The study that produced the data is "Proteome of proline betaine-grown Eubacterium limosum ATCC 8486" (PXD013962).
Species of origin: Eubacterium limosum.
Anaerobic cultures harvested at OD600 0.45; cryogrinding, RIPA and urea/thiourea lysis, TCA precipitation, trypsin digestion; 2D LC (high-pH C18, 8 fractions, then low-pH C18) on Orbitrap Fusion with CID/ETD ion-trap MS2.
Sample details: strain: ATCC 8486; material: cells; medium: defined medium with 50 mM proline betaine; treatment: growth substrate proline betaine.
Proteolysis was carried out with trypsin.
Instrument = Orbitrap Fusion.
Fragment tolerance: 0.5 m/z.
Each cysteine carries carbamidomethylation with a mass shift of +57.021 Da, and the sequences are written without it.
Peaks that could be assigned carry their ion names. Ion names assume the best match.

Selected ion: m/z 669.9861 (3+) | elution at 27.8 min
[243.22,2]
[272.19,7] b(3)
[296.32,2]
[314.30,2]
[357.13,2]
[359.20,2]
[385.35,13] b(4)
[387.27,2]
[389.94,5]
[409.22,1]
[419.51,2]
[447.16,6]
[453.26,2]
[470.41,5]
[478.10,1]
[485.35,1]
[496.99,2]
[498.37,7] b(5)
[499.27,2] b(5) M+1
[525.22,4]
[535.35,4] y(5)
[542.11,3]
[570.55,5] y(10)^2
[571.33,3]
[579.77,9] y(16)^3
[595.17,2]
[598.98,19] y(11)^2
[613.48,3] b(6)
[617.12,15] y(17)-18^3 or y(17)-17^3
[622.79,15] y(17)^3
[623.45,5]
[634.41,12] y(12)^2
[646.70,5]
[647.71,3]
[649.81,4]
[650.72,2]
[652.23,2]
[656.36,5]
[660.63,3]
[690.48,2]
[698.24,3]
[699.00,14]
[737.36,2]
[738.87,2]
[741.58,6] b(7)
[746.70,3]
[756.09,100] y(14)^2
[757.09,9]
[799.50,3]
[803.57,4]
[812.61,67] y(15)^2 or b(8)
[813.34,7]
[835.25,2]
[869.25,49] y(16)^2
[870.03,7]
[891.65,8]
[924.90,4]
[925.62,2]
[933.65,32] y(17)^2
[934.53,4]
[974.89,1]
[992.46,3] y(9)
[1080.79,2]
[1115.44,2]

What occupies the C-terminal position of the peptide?
Arginine (R).

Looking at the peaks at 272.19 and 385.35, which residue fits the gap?
The peaks are 113.16 apart, matching leucine or isoleucine (L/I) with residue mass 113.08.

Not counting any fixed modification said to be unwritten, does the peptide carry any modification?
Nope.

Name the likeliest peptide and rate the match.
AAELLDQAGFVDKDGDGMR (firm, 99%)

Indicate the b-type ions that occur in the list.
b3, b4, b5, b6 and b7.